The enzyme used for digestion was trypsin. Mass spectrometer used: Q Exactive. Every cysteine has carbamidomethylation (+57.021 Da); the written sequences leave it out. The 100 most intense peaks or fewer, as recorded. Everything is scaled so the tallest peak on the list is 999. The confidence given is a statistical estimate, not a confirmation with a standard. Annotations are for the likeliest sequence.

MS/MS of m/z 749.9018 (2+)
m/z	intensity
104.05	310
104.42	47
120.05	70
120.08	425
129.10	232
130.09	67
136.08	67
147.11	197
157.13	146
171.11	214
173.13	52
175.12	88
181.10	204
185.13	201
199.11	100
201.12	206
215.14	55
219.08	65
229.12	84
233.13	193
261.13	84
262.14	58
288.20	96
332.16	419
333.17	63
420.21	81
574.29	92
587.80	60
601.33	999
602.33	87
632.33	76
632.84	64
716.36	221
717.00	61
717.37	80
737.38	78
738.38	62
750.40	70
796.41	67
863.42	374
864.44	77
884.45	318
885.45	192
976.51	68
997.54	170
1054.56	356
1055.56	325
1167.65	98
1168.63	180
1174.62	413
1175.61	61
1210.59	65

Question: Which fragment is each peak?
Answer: imm F at 120.08 | b3 at 332.16 | y10 at 1054.56 | y10 iso1 at 1055.56 | y8 at 884.45 | imm M at 104.05 | y1-H2O at 129.10 | b2 at 185.13 | y1 at 147.11 | y8 iso1 at 885.45 | y9 at 997.54 | a2 at 157.13 | y11 at 1167.65 | y4 at 420.21 | y7 at 737.38 | y1-NH3 at 130.09 | y3 at 333.17 | y7 iso1 at 738.38 | y2 at 262.14

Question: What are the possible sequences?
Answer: LAM(ox)LGIFGFLSADK
ID confidence: very high
Could also be: none in contention

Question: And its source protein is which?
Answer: Plastid light harvesting protein (CTEN210_01029, A0AAD3GZA4, Chaetoceros tenuissimus), residues 206 to 219.